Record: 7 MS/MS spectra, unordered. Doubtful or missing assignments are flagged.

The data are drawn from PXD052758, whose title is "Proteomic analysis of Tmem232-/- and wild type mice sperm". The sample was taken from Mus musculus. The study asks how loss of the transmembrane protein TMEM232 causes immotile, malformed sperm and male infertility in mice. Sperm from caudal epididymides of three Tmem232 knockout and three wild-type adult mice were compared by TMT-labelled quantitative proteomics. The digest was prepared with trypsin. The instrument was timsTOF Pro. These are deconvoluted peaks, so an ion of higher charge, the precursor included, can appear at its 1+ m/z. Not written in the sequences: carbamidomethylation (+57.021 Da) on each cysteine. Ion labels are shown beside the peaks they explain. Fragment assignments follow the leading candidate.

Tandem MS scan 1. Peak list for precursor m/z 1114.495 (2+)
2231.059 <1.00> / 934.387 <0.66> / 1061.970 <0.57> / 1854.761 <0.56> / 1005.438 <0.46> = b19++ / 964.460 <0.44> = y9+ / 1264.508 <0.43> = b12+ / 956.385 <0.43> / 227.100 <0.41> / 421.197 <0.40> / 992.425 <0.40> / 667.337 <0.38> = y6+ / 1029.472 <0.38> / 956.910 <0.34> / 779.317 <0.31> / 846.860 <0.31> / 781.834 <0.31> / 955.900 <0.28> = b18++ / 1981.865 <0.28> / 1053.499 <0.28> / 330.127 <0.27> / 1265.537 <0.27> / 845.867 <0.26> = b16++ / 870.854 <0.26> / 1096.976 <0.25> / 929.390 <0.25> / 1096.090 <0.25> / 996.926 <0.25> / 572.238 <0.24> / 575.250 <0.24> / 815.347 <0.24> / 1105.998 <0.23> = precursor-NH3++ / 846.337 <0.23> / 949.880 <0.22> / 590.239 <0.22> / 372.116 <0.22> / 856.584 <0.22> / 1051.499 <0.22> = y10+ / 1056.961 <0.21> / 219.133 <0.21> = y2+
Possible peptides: {"GSETSHCFTGLSPEAEYGVTV": "80%"}

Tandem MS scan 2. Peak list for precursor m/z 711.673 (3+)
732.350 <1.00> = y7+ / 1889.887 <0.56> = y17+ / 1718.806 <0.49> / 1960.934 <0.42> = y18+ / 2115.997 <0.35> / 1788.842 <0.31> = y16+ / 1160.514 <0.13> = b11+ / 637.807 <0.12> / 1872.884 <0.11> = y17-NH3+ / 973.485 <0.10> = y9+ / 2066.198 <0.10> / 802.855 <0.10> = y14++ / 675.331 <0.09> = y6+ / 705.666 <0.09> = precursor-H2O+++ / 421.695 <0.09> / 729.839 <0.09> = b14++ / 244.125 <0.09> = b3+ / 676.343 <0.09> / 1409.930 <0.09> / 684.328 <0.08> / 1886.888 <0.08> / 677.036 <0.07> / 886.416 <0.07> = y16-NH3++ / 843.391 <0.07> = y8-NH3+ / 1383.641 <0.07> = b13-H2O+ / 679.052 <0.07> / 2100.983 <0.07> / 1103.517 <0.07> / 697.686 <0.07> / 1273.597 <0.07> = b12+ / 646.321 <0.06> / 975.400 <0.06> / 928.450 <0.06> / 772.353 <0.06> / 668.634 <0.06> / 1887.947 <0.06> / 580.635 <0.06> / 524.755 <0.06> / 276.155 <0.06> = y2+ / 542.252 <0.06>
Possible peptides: {"ATATALDHYSELQGN(deam)GLNEK": "65%", "ATATALDHYSELQGNGLN(deam)EK": "20%"}
The peaks do not settle the modification site.

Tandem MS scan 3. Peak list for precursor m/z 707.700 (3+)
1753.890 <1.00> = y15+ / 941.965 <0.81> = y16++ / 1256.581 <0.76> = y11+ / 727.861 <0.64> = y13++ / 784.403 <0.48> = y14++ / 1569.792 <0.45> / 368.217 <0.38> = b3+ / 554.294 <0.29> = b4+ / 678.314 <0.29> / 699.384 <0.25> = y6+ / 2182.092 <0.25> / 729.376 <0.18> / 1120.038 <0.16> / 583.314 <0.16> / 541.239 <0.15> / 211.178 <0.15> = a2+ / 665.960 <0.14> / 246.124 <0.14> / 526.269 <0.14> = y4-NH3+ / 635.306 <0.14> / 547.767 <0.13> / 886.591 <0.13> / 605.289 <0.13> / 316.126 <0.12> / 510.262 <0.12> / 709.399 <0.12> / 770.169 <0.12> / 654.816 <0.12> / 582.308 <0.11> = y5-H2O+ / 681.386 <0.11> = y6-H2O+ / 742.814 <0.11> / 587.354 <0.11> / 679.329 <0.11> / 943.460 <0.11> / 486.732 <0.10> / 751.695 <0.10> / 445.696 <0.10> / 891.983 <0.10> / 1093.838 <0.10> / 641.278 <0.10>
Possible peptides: {"(+26)-LVEWIVVQCGPDVGRPDR": "40%"}

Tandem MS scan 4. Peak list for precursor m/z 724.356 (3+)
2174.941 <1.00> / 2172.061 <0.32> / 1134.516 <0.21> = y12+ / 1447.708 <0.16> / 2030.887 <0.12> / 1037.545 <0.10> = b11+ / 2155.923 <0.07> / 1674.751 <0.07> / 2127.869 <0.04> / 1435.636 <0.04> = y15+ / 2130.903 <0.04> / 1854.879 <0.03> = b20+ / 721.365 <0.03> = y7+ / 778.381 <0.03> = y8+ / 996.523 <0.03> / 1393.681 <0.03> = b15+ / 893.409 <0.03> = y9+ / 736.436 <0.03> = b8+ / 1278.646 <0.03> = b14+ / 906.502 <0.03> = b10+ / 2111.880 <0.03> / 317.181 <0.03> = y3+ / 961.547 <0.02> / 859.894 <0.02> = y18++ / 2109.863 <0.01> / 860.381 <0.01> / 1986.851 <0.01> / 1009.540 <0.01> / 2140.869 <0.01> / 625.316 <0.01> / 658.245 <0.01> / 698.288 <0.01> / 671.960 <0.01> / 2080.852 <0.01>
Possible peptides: {"GPLGKP(ox)GLP(ox)GMP(ox)GADGPP(ox)GHP(ox)GK": "35%"}

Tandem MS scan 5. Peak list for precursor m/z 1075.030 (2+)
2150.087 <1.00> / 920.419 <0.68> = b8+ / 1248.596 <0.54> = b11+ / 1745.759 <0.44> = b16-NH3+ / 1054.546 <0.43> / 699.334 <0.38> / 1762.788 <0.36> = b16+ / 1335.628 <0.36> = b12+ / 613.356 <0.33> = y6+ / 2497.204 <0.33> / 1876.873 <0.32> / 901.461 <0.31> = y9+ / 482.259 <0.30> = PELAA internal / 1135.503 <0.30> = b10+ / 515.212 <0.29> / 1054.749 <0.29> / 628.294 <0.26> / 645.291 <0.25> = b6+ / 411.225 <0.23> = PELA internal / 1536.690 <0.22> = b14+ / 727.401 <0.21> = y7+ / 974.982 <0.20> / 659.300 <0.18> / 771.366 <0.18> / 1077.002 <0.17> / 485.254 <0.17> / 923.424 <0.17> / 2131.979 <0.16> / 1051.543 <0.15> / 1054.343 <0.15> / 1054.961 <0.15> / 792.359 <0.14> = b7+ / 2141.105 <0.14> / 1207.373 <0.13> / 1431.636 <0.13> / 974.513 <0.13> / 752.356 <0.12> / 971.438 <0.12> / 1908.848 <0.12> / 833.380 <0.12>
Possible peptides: {"SPLMSEFQSQISSNPELAAI": "90%"}
Modifications: none

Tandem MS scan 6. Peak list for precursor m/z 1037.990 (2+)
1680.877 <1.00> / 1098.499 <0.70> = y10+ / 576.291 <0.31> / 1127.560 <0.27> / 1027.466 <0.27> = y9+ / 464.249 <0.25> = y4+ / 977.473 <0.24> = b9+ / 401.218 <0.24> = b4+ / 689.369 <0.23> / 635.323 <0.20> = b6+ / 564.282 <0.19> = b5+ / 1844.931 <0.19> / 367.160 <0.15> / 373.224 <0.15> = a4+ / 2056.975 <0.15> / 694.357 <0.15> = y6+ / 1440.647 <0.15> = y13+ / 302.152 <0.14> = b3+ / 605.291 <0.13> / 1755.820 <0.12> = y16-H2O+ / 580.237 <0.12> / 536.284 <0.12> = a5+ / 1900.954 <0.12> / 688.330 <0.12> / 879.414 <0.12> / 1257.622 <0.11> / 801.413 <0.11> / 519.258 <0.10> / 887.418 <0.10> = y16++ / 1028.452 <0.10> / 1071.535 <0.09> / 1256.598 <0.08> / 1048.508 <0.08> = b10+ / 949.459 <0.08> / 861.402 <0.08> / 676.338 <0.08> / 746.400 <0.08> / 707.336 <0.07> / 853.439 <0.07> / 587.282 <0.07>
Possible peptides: {"GLMVYAN(deam)QVASDMMVSVMK": "75%", "GLMVYANQ(deam)VASDMMVSVMK": "10%"}
The peaks do not settle the modification site.

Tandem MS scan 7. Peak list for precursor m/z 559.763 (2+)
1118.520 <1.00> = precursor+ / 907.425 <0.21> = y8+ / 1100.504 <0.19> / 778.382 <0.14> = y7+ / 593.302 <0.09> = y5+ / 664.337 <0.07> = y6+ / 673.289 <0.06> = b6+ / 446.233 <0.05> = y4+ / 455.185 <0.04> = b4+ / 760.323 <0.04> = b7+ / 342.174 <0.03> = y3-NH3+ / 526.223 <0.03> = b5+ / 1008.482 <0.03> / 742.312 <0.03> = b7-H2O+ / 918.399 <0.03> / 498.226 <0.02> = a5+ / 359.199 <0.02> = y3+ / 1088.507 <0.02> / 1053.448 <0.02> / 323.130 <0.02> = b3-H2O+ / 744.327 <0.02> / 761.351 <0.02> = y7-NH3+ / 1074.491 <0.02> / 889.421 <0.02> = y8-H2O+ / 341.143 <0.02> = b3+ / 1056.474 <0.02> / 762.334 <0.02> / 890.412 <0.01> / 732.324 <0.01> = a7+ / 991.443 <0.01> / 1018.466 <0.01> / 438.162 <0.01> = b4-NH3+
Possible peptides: {"QT(-h2o)ENAFSPSR": "75%"}